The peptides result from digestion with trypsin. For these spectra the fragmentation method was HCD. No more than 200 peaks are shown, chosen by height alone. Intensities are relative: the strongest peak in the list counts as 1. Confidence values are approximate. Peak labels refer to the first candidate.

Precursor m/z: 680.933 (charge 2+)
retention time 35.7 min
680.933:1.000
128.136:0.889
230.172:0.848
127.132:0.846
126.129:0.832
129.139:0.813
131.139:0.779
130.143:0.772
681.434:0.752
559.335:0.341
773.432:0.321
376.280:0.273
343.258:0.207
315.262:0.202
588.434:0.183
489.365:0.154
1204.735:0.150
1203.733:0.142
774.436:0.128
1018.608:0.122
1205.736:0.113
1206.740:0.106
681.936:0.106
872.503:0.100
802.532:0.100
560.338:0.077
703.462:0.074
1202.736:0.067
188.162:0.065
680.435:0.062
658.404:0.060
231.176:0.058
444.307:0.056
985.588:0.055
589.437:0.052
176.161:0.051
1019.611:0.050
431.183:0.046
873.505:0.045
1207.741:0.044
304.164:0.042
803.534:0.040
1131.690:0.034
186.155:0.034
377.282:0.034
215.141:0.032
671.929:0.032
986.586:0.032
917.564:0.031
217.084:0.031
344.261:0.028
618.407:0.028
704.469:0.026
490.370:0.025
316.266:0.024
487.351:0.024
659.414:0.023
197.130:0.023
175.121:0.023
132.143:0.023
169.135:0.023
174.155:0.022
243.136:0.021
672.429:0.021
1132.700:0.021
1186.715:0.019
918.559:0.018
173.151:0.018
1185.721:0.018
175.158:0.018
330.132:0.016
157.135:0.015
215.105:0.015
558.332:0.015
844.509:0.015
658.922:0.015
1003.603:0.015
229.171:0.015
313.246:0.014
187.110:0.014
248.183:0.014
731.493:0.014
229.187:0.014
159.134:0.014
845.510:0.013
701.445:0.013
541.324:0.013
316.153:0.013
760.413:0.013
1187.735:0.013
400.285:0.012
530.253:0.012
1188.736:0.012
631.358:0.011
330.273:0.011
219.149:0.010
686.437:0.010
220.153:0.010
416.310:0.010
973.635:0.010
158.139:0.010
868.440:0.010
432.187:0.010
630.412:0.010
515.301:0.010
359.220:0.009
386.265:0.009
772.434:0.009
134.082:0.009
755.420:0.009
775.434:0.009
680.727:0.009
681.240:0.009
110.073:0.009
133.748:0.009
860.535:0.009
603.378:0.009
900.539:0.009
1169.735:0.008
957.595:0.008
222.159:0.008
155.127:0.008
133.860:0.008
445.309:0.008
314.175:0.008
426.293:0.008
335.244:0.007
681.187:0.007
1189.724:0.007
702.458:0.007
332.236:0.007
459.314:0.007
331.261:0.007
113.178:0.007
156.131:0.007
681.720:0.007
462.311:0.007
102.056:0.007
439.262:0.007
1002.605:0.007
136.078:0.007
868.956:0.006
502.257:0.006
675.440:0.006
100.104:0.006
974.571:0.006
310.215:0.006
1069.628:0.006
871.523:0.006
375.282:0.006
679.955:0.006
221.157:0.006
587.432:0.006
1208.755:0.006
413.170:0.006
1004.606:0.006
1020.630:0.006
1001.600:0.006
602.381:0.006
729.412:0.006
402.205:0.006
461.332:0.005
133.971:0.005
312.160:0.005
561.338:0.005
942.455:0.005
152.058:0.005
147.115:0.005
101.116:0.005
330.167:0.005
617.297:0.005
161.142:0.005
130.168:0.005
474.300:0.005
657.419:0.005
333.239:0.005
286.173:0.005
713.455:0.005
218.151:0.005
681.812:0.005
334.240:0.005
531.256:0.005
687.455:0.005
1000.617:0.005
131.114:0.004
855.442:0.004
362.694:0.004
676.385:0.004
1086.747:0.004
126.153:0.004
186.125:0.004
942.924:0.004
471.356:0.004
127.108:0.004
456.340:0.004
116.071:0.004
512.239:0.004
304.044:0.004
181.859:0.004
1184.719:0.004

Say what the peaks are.
376.280 y1; 489.365 y2; 588.434 y3; 703.462 y4; 802.532 y5; 917.564 y6; 1018.608 y7; 343.258 b1; 444.307 b2; 559.335 b3; 658.404 b4; 773.432 b5; 872.503 b6; 985.588 b7; 471.356 y2-H2O; 686.437 y4-NH3; 900.539 y6-NH3; 426.293 b2-H2O; 541.324 b3-H2O; 755.420 b5-H2O; 315.262 a1; 416.310 a2; 630.412 a4; 844.509 a6; 957.595 a7; 671.929 precursor-H2O^2; 680.933 precursor^2; 187.110 DV-CO internal; 215.105 DV internal; 217.084 TD internal; 314.175 VDV internal; 316.153 TDV internal; 330.132 DVD internal; 431.183 TDVD internal; 230.172 intact tag; 126.129 reporter ion; 127.132 reporter ion; 128.136 reporter ion; 129.139 reporter ion; 130.143 reporter ion; 131.139 reporter ion; 132.143 reporter ion 13C; 231.176 intact tag 13C; 316.266 a1 13C; 344.261 b1 13C; 377.282 y1 13C; 432.187 TDVD internal 13C; 445.309 b2 13C; 490.370 y2 13C; 560.338 b3 13C; 561.338 b3 13C2; 589.437 y3 13C; 672.429 precursor-H2O^2 13C; 681.434 precursor^2 13C; 681.936 precursor^2 13C2; 704.469 y4 13C; 774.436 b5 13C; 775.434 b5 13C2; 803.534 y5 13C; 845.510 a6 13C; 873.505 b6 13C; 918.559 y6 13C; 986.586 b7 13C; 1019.611 y7 13C

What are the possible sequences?
(+229.16)-ITDVDVLK(+229.16) (prob. 0.99)